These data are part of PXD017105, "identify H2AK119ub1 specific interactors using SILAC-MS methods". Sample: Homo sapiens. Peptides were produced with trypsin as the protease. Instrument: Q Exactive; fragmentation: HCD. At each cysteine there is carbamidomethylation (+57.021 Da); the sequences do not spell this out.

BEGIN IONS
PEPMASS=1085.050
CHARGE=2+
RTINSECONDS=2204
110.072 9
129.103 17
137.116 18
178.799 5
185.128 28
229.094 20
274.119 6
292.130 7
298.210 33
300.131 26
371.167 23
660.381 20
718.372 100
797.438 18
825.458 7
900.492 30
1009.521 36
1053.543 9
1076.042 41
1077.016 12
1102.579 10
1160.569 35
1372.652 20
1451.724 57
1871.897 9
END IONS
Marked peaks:
ion	m/z
y1	185.13
y2	298.21
y6	718.37
y10	1160.57
y12	1372.65
b6	660.38
b7	797.44
b9	1009.52
b13	1451.72
b17	1871.90
a2	129.10
precursor-H2O++	1076.04
internal-GFS-H2O	274.12
internal-GFS	292.13
H immonium	110.07
Proposed peptide: VGHSIR(+10.01)HPDVEVDGFSELR(+10.01) 90%
PTMs: a heavy SILAC label on R6 and a heavy SILAC label on R19; Elemental formula: C81[13C]12H145N21[15N]8O30; Calculated monoisotopic mass: 2168.0878 Da; Explained intensity: 73%; Bond coverage: 6 of 18; Organism: Homo sapiens; Precursor neutral mass: 2168.085 Da; Order taken from the database: V1-R6, P8-D9, V10-D13, G14-E17